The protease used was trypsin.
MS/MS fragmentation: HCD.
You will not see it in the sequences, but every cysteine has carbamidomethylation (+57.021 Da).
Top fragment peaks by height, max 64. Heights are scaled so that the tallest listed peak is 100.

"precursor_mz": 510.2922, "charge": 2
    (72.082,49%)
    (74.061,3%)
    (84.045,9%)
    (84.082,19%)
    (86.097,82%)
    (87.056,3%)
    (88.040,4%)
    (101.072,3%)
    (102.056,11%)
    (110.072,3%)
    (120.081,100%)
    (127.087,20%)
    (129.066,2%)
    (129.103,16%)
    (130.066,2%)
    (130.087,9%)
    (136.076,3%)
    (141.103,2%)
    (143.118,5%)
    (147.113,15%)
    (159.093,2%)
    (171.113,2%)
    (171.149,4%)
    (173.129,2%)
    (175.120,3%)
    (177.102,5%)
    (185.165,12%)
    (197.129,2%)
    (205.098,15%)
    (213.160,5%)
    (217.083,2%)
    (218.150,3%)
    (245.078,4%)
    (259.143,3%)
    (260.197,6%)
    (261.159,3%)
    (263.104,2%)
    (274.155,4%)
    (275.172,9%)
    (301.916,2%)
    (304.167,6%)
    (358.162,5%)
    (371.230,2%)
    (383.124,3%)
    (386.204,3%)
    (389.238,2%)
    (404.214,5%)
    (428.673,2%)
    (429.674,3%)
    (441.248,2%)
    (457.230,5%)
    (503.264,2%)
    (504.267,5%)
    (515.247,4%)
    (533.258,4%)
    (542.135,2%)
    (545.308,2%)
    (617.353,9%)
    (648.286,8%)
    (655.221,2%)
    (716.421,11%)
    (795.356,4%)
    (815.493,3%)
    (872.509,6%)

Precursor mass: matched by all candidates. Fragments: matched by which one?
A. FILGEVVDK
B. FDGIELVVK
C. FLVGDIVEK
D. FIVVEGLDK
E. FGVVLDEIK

Final answer: E, FGVVLDEIK. b and y ion matches: 3 for A, 3 for B, 3 for C, 3 for D and 10 for E.

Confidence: 99%
Marked peaks: 147.113 = y1, 260.197 = y2, 389.238 = y3, 504.267 = y4, 617.353 = y5, 716.421 = y6, 815.493 = y7, 872.509 = y8, 205.098 = b2, 304.167 = b3, 129.103 = y1-H2O, 130.087 = y1-NH3, 371.230 = y3-H2O, 177.102 = a2, 185.165 = VL-CO internal, 213.160 = VL internal, 217.083 = DE-CO internal, 245.078 = DE internal, 358.162 = LDE internal, 457.230 = VLDE internal, 72.082 = immonium V, 84.045 = immonium E-H2O, 84.082 = immonium K-NH3, 86.097 = immonium L/I, 88.040 = immonium D, 102.056 = immonium E, 120.081 = immonium F